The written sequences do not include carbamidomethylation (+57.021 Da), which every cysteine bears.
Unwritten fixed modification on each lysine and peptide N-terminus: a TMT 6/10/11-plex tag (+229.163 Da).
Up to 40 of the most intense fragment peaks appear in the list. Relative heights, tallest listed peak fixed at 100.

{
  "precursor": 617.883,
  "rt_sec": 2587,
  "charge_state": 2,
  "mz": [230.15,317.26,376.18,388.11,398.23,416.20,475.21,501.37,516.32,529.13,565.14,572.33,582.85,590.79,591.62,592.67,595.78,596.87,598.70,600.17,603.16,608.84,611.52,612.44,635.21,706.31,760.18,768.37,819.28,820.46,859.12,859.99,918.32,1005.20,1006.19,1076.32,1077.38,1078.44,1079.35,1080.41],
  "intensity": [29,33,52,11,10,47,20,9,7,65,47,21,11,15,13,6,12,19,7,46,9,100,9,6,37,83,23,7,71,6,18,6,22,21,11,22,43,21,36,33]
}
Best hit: SVIACVK 99%
Modifications: only the fixed ones
Formula: C49[13C]8H101N11[15N]2O14S
Matched intensity: 62%
Bonds covered: 6 of 6
Protein's organism: Mus musculus
Observed mass: 1233.751 Da
Order not fixed by the main ion series: none
Interpreted peaks: 376.18 -> y1+ | 475.21 -> y2+ | 635.21 -> y3+ | 706.31 -> y4+ | 819.28 -> y5+ | 918.32 -> y6+ | 317.26 -> b1+ | 416.20 -> b2+ | 529.13 -> b3+ | 600.17 -> b4+ | 760.18 -> b5+ | 859.12 -> b6+ | 398.23 -> b2-H2O+ | 388.11 -> a2+ | 501.37 -> a3+ | 608.84 -> p-H2O++ | 820.46 -> y5+ M+1 | 859.99 -> b6+ M+1

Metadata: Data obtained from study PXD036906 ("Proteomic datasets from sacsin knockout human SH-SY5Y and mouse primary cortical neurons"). Biological source: Mus musculus. Digested with trypsin. Note that fragmentation was by CID. Expect fragment mass errors of up to 0.5 m/z.